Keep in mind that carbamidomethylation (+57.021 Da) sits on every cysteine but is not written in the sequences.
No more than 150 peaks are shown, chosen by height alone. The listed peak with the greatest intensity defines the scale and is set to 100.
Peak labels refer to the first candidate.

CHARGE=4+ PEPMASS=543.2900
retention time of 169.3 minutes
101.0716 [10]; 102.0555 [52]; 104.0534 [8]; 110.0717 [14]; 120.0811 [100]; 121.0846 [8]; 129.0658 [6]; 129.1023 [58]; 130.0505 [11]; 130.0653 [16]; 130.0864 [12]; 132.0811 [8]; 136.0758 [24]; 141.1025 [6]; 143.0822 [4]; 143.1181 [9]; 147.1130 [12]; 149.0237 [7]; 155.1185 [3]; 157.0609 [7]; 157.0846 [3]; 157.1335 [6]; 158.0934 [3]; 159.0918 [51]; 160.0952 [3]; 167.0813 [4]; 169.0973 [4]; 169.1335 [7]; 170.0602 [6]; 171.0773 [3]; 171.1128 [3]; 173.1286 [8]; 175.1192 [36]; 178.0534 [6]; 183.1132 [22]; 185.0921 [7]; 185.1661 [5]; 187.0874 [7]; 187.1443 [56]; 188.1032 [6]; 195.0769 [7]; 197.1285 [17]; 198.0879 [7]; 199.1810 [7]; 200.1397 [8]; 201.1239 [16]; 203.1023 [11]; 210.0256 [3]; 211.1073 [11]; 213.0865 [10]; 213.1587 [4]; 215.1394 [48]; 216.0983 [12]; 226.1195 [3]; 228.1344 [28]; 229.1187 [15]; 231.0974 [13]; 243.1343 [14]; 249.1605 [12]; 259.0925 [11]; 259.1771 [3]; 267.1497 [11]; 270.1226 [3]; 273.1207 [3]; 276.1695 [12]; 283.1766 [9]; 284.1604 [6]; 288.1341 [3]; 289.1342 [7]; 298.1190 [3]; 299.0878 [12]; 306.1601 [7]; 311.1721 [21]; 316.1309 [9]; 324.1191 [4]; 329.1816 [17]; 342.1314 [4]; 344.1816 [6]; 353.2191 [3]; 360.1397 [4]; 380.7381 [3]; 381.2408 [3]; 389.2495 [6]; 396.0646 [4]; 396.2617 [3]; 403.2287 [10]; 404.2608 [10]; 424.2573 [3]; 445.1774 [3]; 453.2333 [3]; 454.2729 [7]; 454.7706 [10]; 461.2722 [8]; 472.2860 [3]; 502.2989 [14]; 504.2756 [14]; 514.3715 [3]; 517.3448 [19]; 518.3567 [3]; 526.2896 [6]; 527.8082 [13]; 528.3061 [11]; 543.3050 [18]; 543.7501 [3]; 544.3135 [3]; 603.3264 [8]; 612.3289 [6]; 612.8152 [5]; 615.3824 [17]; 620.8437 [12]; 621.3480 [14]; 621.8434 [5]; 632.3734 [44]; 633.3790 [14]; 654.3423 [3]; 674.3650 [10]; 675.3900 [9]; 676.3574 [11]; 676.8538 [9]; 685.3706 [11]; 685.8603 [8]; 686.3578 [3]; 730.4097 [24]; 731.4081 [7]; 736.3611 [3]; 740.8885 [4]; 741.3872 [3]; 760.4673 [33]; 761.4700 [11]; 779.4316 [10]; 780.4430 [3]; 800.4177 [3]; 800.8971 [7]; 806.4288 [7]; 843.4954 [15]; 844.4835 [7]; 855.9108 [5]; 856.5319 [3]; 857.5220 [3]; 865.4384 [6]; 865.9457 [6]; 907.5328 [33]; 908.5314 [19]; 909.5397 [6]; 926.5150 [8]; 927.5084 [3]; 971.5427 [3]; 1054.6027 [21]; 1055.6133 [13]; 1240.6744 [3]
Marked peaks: 147.11 (y1 +K) | 404.26 (y3 +TR) | 517.34 (y4 +I) | 259.18 (y4++) | 632.37 (y5 +D) | 760.47 (y6 +K) | 380.74 (y6++) | 907.53 (y7 +F) | 454.27 (y7++) | 1054.60 (y8 +F) | 527.81 (y8++) | 1240.67 (y9 +W) | 620.84 (y9++) | 685.37 (y10++ +E) | 800.42 (y12++ +TE) | 228.13 (b2 +LN) | 329.18 (b3 +T) | 129.10 (y1-H2O) | 130.09 (y1-NH3) | 612.33 (y9-NH3++) | 676.36 (y10-H2O++) | 740.89 (y11-H2O++) | 211.11 (b2-NH3) | 311.17 (b3-H2O) | 424.26 (b4-H2O) | 654.34 (b6-H2O) | 200.14 (a2) | 342.13 (int ETE-H2O) | 344.18 (int TLE) | 360.14 (int ETE) | 102.06 (imm E) | 120.08 (imm F) | 159.09 (imm W) | 121.08 (imm F iso1) | 160.10 (imm W iso1) | 381.24 (y6++ iso1) | 528.31 (y8++ iso1) | 621.35 (y9++ iso1) | 633.38 (y5 iso1) | 676.85 (y10-H2O++ iso1) | 741.39 (y11-H2O++ iso1) | 761.47 (y6 iso1) | 908.53 (y7 iso1) | 909.54 (y7 iso2) | 1055.61 (y8 iso1)
Sequence: LNTLETEEWFFKDITRK
Est. probability: 90%
PTMs: none | Formula: C100H152N24O30 | Theoretical neutral mass: 2169.1106 Da | Mass error: +9.3 ppm | From protein: Tyrosine-protein kinase Lyn (LYN, P07948) | Location: 121-137 | Species: Homo sapiens | Neutral mass: 2169.131 Da

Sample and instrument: organism=Homo sapiens. Sample conditions: material: peripheral blood mononuclear cells; treatment: inflammatory stimulation; extract: cytoplasmic protein fraction; method: Q Exactive, shotgun LC-MS/MS. Protein digestion was performed with trypsin. Fragmentation technique: HCD.